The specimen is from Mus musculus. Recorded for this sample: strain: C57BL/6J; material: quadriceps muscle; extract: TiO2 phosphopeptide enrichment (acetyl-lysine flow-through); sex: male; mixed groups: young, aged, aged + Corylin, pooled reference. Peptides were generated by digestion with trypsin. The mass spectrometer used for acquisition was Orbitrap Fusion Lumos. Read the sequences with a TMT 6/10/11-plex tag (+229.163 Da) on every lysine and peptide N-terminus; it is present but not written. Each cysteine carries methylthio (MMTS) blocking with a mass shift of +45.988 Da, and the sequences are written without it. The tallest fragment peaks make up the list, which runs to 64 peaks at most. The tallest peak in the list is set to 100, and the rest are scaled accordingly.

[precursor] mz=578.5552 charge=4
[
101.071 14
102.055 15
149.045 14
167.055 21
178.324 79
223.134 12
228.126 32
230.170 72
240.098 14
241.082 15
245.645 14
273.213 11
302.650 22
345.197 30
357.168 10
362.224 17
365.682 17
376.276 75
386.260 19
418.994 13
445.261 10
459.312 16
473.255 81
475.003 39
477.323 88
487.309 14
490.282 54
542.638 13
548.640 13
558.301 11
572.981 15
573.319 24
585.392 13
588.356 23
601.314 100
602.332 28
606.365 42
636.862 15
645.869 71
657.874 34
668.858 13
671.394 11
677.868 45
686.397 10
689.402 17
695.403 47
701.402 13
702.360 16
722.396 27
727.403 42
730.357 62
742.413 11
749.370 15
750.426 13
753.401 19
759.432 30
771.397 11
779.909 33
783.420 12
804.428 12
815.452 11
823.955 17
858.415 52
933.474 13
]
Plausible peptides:
1. DQQEQVKEDM(+15.99)ETK (confidence 0.99)
Share of listed intensity explained: 67% | Measured neutral mass: 2310.192 Da | Order not shown by the fragments: none
What each peak is: y1 (376.276); y2 (477.323); y3 (606.365); y4 (753.401); y7++ (677.868); y8++ (727.403); b1 (345.197); b2 (473.255); b3 (601.314); b4 (730.357); b5 (858.415); b7++ (657.874); b8++ (722.396); b9++ (779.909); y2-H2O (459.312); y3-H2O (588.356); y4-CH4SO (689.402); y5-CH4SO (804.428); y6-CH4SO (933.474); y7-CH4SO++ (645.869); y7-H2O++ (668.858); y8-CH4SO++ (695.403); b9-NH3++ (771.397); a2 (445.261); a3 (573.319); a4 (702.360); int KE (487.309); int QVK (585.392); int KED (602.332); int VKED (701.402); int KEDM(+15.99) (749.370); immonium Q (101.071); immonium E (102.055); whole tag (230.170)